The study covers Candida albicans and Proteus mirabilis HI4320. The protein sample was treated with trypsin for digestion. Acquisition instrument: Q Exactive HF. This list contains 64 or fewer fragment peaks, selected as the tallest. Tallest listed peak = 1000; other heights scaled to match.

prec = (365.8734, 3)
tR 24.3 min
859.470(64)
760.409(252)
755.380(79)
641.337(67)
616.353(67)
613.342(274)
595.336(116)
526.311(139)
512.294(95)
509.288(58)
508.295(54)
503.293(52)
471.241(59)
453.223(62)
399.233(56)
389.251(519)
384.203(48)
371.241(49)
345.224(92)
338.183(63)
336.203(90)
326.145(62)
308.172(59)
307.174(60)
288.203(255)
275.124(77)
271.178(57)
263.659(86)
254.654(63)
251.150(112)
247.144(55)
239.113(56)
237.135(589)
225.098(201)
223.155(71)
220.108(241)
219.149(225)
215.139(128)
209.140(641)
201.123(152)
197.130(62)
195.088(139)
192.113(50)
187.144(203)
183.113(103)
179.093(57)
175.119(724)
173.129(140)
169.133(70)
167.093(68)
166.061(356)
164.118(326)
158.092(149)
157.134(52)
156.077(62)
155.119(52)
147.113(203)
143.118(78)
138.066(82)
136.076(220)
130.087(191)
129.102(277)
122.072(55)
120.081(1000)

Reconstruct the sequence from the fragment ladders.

With a charge of 3+, the precursor at m/z 365.8734 amounts to 1094.598 Da as a neutral molecule.

y series read C-terminus first; origin at water plus a proton (19.018):
y1 175.119: +156.101 = R
y2 288.203: +113.084 = L/I
y3 389.251: +101.048 = T
y4 526.311: +137.060 = H
y5 613.342: +87.031 = S
y6 760.409: +147.067 = F
From the final y ion to the whole peptide (MH+): 335.20 = a gap (residues unknown)

We read the b series from the N-terminus, starting from a proton (1.007):
b2 237.135: +236.128 = a gap (could be H + V, in either order)
b3 336.203: +99.068 = V

From these steps alone: [236.128]VFSHTLR. L stands for leucine or isoleucine, which have the same mass.

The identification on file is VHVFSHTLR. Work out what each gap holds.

236.128 = VH (calculated 236.127)
Total: 1094.599 Da calculated, 1094.598 Da from the precursor.

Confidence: almost certain, 99%
Explained peaks: 120.081 (immonium F); 158.092 (y1-17); 175.119 (y1); 187.144 (int TL-28); 197.130 (int TL-18); 209.140 (a2); 215.139 (int TL); 219.149 (int VF-28); 225.098 (int SH); 237.135 (b2); 239.113 (int HT); 247.144 (int VF); 254.654 (y4-18^2); 263.659 (y4^2); 271.178 (y2-17); 288.203 (y2); 307.174 (y5^2); 326.145 (int SHT); 336.203 (b3); 371.241 (y3-18); 384.203 (int HVF); 389.251 (y3); 508.295 (y4-18); 509.288 (y4-17); 526.311 (y4); 595.336 (y5-18); 613.342 (y5); 760.409 (y6)